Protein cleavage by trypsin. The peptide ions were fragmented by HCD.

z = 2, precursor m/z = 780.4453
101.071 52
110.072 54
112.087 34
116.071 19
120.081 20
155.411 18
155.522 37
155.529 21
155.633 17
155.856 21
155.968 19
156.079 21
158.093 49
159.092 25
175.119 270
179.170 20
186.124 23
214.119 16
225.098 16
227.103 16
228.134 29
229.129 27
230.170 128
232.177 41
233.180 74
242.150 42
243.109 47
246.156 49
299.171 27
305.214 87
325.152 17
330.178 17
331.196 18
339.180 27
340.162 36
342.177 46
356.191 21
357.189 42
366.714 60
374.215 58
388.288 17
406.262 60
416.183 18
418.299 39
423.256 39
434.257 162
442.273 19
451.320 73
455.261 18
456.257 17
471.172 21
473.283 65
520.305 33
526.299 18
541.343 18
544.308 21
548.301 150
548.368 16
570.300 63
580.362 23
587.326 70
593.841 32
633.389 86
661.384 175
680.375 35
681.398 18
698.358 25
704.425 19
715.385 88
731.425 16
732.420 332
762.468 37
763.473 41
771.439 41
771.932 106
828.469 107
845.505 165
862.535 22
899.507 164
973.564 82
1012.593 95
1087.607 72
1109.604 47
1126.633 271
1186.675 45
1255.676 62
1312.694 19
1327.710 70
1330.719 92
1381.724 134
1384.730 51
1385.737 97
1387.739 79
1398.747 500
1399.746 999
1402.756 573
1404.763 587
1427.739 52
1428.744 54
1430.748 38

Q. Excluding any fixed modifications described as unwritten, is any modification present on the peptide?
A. Yes. Modification(s): a TMTpro tag on the N-terminus.

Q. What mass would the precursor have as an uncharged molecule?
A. (m/z − 1.00728) × 2 = 1558.876 Da.

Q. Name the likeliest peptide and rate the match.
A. [TMTpro]-ENLALQNVQAR
P(correct): 0.99

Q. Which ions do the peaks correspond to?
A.
101.071	Q immonium
112.087	R-NH3 immonium
158.093	y1-NH3+
175.119	y1+
229.129	y2-NH3+
246.156	y2+
299.171	int(NLA)
305.214	cleaved tag
342.177	int(QNV)
356.191	int(LQN)
357.189	y3-NH3+
374.215	y3+
406.262	a1+
434.257	b1+
455.261	int(LQNV)
456.257	y4-NH3+
473.283	y4+
520.305	a2+
548.301	b2+
570.300	y5-NH3+
587.326	y5+
633.389	a3+
661.384	b3+
698.358	y6-NH3+
704.425	a4+
715.385	y6+
732.420	b4+
771.439	p-H2O++
771.932	p-NH3++
828.469	y7+
845.505	b5+
899.507	y8+
973.564	b6+
1012.593	y9+
1087.607	b7+
1109.604	y10-NH3+
1126.633	y10+
1186.675	b8+

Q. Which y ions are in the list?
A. y1, y2, y3, y4, y5, y6, y7, y8, y9 and y10.

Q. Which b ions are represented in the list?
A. b1, b2, b3, b4, b5, b6, b7 and b8.